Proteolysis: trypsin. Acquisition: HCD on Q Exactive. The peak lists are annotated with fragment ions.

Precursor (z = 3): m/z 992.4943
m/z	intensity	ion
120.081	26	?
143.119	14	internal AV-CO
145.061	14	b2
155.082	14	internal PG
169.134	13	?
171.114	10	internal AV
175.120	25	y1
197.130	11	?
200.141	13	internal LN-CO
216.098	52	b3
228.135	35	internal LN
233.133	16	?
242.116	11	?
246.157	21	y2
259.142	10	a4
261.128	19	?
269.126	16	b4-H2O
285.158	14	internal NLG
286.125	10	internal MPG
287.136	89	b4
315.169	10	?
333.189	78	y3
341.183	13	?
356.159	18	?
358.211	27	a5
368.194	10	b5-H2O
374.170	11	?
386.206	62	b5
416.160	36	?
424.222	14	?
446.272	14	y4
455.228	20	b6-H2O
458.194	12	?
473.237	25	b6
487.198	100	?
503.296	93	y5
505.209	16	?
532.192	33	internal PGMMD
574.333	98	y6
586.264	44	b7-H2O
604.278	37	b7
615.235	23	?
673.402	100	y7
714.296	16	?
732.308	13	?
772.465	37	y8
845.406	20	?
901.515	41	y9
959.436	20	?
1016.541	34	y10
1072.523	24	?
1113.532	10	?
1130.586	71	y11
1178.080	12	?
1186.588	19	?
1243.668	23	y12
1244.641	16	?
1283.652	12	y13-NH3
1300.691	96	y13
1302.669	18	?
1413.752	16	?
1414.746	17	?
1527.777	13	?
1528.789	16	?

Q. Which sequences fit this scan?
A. SGAAVSMPGMMDTVLNLGLNDEVVAGLSAR
Match confidence: high, 99%
Other possibilities: none close

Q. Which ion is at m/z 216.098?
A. The peak at m/z 216.098 is the ion b3, which here means the first 3 residues (SGA), charge 1+.

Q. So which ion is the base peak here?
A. The peak at m/z 673.402 belongs to y7, i.e. the last 7 residues (VAGLSAR), charge 1+.

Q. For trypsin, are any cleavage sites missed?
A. Missed cleavages: none.

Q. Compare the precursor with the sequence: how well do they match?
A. The m/z should be 992.4927 in theory, so the error is +1.6 ppm.